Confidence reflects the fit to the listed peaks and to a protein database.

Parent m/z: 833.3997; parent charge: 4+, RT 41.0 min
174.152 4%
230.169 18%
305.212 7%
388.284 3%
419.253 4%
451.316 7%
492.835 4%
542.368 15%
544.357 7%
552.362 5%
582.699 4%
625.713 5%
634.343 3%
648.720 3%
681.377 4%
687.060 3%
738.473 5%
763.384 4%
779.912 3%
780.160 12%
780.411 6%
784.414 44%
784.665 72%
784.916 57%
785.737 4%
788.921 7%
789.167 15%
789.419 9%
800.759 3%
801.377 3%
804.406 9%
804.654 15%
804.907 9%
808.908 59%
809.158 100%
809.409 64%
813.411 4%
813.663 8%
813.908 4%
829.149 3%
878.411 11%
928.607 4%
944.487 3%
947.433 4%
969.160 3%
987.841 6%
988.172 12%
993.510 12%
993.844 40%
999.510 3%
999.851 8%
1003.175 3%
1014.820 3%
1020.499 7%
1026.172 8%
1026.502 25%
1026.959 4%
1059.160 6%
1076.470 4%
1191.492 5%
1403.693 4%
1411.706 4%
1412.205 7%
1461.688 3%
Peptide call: [TMTpro]-NSQEDS[Phospho]EDS[Phospho]EDK[TMTpro]DVK[TMTpro]TK[TMTpro]
Match confidence: 0.99
Elemental formula: C108[13C]28H226N26[15N]8O56P2
Precursor error: -10.9 ppm
Backbone bonds with an ion: 12 of 16
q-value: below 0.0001
Source protein: Nuclear ubiquitous casein and cyclin-dependent kinase substrate 1 (NUCKS1, Q9H1E3)
Protein's organism: Homo sapiens
Measured neutral mass: 3329.570 Da
Fragment annotation: parent-H3PO4^4 M+1 809.158, parent-H3PO4^4 M+2 809.409, parent-H3PO4^4 808.908, y4^2 542.368, b5 878.411, whole tag 305.212, y1 451.316, y6^3 544.357, y8^3 625.713, y2 552.362, b8-H3PO4 1191.492, b1 419.253, y7^3 582.699, b7-H3PO4 1076.470, b4 763.384, b6-H3PO4 947.433, y9^3 681.377, y3^2 492.835, b3 634.343, parent-NH3^4 829.149

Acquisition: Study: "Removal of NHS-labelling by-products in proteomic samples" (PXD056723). Species listed for the study: Homo sapiens and Bos taurus. Conditions of this sample: strain: Expi293; material: cell line tryptic peptides; treatment: pooled quench conditions; extract: phosphopeptide enriched (Zr IMAC); pooled channels: Tris, hydroxylamine, methylamine quench. Cleavage enzyme: trypsin. Acquisition: HCD on Orbitrap Ascend.